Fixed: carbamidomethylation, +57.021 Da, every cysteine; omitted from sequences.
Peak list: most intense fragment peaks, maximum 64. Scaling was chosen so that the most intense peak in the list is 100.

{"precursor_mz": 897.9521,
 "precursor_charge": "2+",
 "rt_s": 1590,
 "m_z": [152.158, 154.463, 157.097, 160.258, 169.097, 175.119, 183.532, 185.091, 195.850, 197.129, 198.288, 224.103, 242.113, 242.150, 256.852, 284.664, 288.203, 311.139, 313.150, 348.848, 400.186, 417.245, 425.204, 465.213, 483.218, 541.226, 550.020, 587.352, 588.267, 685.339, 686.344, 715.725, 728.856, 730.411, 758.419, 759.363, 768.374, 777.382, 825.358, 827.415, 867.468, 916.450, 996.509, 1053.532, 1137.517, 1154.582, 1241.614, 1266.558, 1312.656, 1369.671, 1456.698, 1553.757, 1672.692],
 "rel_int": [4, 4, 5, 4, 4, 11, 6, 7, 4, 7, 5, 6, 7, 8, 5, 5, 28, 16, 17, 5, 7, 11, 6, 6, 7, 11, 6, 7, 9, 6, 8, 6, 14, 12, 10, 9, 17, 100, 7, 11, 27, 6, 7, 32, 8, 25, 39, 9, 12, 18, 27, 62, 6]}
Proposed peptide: AAVPSGASTGEHE[Methyl]AVELR
Match confidence: very likely, 90%
Alternative assignments: none
Molecular formula: C75H123N23O28 | Theoretical neutral mass: 1793.8908 Da | Error: -0.6 ppm | Bonds covered: 14 of 17 | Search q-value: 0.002 | Protein match: Enolase (eno, A5FN12) | Observed mass: 1793.890 Da
Matched peaks:
  157.097 internal PS-CO
  175.119 y1
  185.091 internal PS
  197.129 internal VP
  224.103 internal PSG-H2O
  242.113 internal PSG
  242.150 b3
  288.203 y2
  313.150 internal PSGA
  400.186 internal PSGAS
  417.245 y3
  587.352 y5
  685.339 y13(2+)
  728.856 y14(2+)
  730.411 y6
  768.374 y15-H2O(2+)
  777.382 y15(2+)
  867.468 y7
  996.509 y8
  1053.532 y9
  1154.582 y10
  1241.614 y11
  1312.656 y12
  1369.671 y13
  1456.698 y14
  1553.757 y15

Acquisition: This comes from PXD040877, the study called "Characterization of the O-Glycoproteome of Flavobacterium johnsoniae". The biological material was derived from Flavobacterium johnsoniae UW101. The sample: strain: UW101; extract: SDS-PAGE gel bands, trypsin digest. Protease for the digest: trypsin. What were the spectra measured on? Orbitrap Fusion Lumos.